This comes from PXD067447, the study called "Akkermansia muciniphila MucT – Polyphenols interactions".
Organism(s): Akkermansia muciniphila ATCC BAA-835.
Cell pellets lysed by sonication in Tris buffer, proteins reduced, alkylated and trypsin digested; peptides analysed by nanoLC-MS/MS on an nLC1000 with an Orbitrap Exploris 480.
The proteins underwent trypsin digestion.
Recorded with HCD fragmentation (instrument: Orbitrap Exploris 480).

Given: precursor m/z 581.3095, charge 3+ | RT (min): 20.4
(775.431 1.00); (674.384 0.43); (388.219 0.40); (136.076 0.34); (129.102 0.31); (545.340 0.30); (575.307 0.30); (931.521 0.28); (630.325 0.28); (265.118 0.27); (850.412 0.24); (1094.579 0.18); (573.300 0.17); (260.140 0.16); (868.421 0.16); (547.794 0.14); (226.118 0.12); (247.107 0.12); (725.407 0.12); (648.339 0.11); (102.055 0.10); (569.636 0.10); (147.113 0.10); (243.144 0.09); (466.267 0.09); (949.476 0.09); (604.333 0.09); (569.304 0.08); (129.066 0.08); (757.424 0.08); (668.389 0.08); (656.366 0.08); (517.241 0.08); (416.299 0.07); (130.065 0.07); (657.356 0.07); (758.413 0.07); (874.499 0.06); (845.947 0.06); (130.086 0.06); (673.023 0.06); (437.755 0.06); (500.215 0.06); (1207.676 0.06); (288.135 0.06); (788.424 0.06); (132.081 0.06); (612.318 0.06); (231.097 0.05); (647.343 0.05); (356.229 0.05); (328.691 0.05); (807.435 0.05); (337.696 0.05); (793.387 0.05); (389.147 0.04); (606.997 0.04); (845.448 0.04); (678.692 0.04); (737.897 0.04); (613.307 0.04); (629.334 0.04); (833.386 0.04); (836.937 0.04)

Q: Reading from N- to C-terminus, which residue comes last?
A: That is lysine (K).

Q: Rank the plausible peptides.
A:
- EYNKIYGVTEERLK (confidence 0.99)

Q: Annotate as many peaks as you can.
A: 102.055 is a1 | 129.102 is y1-H2O | 130.086 is y1-NH3 | 136.076 is imm(Y) | 147.113 is y1 | 231.097 is internal-TE | 243.144 is internal-NK | 265.118 is a2 | 328.691 is y5-H2O(2+) | 337.696 is y5(2+) | 356.229 is internal-NKI | 388.219 is y6(2+) | 389.147 is b3-H2O | 416.299 is y3 | 437.755 is y7(2+) | 466.267 is y8(2+) | 517.241 is b4-H2O | 545.340 is y4 | 547.794 is y9(2+) | 575.307 is precursor-H2O(3+) | 604.333 is y10(2+) | 630.325 is b5-H2O | 648.339 is b5 | 656.366 is y5-H2O | 657.356 is y5-NH3 | 668.389 is y11(2+) | 674.384 is y5 | 725.407 is y12(2+) | 757.424 is y6-H2O | 758.413 is y6-NH3 | 775.431 is y6 | 793.387 is b6-H2O | 850.412 is b7-H2O | 868.421 is b7 | 874.499 is y7 | 931.521 is y8 | 949.476 is b8-H2O | 1094.579 is y9 | 1207.676 is y10

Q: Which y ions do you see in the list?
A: y1, y3, y4, y5, y6, y7, y8, y9, y10, y11 and y12.